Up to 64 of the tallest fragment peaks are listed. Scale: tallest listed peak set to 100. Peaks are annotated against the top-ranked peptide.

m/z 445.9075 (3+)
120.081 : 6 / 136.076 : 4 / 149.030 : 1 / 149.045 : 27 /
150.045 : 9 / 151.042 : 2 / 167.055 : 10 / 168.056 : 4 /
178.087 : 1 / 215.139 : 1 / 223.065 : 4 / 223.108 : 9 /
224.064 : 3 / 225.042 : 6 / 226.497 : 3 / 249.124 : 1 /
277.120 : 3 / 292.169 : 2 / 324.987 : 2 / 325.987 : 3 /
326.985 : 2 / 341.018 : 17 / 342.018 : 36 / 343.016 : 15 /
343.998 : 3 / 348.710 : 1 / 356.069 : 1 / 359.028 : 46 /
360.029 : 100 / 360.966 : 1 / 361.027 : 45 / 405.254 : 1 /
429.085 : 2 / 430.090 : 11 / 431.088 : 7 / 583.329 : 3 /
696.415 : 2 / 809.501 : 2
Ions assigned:
mz,ion
583.33,y(5)
292.17,y(5)^2
696.42,y(6)
348.71,y(6)^2
809.50,y(7)
405.25,y(7)^2
223.11,a(2)
120.08,Imm-F
136.08,Imm-Y
Best match: SYFELLHSALR
Confidence in the match: fairly confident
Could also be: none in contention
Mods: none
Molecular formula: C62H94N16O17
Explained intensity: 7%
Bond coverage: 3 of 10
Neutral mass: 1334.701 Da

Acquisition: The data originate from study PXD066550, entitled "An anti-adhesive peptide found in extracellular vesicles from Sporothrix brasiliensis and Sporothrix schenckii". Species sampled: Sporothrix sp. Extracellular vesicles were isolated from two sporotrichosis agents, Sporothrix brasiliensis and Sporothrix schenckii, grown on solid medium, and their protein cargo was characterised by label-free proteomics to find shared and species-specific components. Three biological replicates per species were run, mostly in technical duplicate. Protein digestion was performed with trypsin. Precursors were fragmented using HCD; instrument: Orbitrap Exploris 480.